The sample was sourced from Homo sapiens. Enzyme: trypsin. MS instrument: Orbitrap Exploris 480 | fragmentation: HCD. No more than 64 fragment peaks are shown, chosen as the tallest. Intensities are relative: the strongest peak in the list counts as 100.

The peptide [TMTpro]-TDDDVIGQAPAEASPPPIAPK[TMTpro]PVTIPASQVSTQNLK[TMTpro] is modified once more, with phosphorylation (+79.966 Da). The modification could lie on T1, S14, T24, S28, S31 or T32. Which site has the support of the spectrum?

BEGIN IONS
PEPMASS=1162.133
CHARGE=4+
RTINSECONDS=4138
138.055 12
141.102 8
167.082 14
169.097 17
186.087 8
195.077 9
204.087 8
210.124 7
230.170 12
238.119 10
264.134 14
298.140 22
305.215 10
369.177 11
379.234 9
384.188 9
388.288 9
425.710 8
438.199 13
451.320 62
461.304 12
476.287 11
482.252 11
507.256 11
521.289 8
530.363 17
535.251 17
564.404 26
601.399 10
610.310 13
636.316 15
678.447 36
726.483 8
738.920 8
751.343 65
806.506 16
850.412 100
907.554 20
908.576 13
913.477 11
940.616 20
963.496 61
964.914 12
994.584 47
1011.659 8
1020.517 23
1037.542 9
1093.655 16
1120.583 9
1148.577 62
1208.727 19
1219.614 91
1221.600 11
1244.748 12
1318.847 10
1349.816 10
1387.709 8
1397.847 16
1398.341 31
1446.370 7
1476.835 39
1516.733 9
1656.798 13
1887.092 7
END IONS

The ion evidence from y17^2 at 1208.727, y21^2 at 1397.847 and y15 at 1887.092 matches a modified S14 and not a modification on T24. b4 at 751.343, b5 at 850.412 and b9 at 1219.614 can be matched with the modification on S14, but not with it on T1. y17^2 at 1208.727, y21^2 at 1397.847 and y11 at 1476.835: consistent with S14, not with S28. The site is S14, and the peptide is written [TMTpro]-TDDDVIGQAPAEAS[Phospho]PPPIAPK[TMTpro]PVTIPASQVSTQNLK[TMTpro].

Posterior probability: 99%
Interpreted peaks: y1 = 451.320; y2 = 564.404; y3 = 678.447; y4 = 806.506; y5 = 907.554; y6 = 994.584; y7 = 1093.655; y11 = 1476.835; y11^2 = 738.920; y15 = 1887.092; y17^2 = 1208.727; y21^2 = 1397.847; y22^2 = 1446.370; b2 = 521.289; b3 = 636.316; b4 = 751.343; b5 = 850.412; b6 = 963.496; b7 = 1020.517; b8 = 1148.577; b9 = 1219.614; b11 = 1387.709; b12 = 1516.733; b14-H3PO4 = 1656.798; a8 = 1120.583; int(AP-CO) = 141.102; int(AP) = 169.097; int(GQ) = 186.087; int(PAE) = 298.140; int(APAE) = 369.177; int(PPIA) = 379.234; int(PASQ) = 384.188; int(PPPIA) = 476.287; int(PK[TMTpro]) = 530.363; int(APK[TMTpro]) = 601.399; int(PK[TMTpro]PV) = 726.483; int(PK[TMTpro]PVTI) = 940.616; intact tag = 305.215; y21^2 M+1 = 1398.341